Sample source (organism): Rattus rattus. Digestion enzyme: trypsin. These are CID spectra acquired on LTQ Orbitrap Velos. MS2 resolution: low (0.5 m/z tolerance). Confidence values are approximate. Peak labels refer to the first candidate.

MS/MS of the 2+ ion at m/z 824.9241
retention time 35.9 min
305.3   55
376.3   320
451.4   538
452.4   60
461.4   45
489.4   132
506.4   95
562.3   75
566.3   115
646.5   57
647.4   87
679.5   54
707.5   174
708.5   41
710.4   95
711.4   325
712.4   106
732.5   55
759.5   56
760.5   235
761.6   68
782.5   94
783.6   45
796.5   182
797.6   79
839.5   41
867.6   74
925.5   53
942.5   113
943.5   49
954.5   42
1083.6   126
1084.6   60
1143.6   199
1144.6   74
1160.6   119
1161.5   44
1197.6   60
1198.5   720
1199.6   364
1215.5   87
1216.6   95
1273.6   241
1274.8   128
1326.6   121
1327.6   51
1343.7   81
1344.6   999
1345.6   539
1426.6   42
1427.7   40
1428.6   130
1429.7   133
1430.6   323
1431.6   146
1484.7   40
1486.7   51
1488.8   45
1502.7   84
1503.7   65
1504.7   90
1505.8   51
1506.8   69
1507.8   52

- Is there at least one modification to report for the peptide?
  The answer is yes: an iTRAQ 8-plex tag on the N-terminus, dioxidation on W3, carbamidomethylation on C4 and an iTRAQ 8-plex tag on K8.

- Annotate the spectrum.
  376.3	b1
451.4	y1
452.4	y1 M+1
461.4	a2
489.4	b2
566.3	y2
679.5	a3
707.5	b3
708.5	b3 M+1
782.5	y4
783.6	y4 M+1
839.5	a4
867.6	b4
925.5	y5-NH3
942.5	y5
943.5	y5 M+1
954.5	b5
1083.6	b6
1084.6	b6 M+1
1143.6	y6-NH3
1144.6	y6-NH3 M+1
1160.6	y6
1161.5	y6 M+1
1198.5	b7
1199.6	b7 M+1
1273.6	y7
1274.8	y7 M+1

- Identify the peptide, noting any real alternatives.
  {"[iTRAQ8plex]-ALW[Dioxidation]C[Carbamidomethyl]SEDK[iTRAQ8plex]": 0.90}